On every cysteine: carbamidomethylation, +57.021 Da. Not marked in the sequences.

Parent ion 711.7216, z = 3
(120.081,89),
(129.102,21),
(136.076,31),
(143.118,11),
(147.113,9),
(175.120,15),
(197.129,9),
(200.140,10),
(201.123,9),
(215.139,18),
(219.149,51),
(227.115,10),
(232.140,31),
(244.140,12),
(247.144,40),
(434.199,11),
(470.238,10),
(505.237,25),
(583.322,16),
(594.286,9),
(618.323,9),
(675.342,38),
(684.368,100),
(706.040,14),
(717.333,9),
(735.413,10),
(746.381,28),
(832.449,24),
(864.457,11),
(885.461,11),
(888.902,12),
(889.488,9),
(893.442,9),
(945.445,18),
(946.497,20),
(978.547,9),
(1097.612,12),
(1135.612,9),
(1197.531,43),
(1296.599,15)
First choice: RVMIQEQLTGLEAYVGGIR
Probability correct: 0.90
Elemental formula: C93H157N27O28S | Calculated monoisotopic mass: 2132.1412 Da | Precursor mass error: +0.8 ppm | Explained intensity: 22% | Backbone bonds with an ion: 5 of 18 | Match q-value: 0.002 | Neutral mass: 2132.143 Da | Residues the ladder does not order: R1-Q7, T9-L11, A13-I18
Fragment ions:
- 175.120: y1 +R
- 735.413: y7
- 864.457: y8 +E
- 1135.612: y11 +TGL
- 885.461: b7
- 120.081: b2-NH3++
- 706.040: parent-NH3+++
- 136.076: Imm-Y
Further peaks fit a co-eluting peptide: VFLLDDHVGCSFAGLASDGR [z=3] - y2 232.140, b2 247.144, y4 434.199, y5 505.237, y6 618.323, y7 675.342, y8 746.381, y9 893.442, y12 1197.531, y13 1296.599

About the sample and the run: Recorded for this sample: organism: Metallosphaera javensis and Candidatus Micrarchaeota ARM-1; material: whole cells; treatment: co-culture with symbiont ARM-1. Protein digestion was performed with trypsin. Spectra were acquired by HCD fragmentation; the instrument was Orbitrap Exploris 480.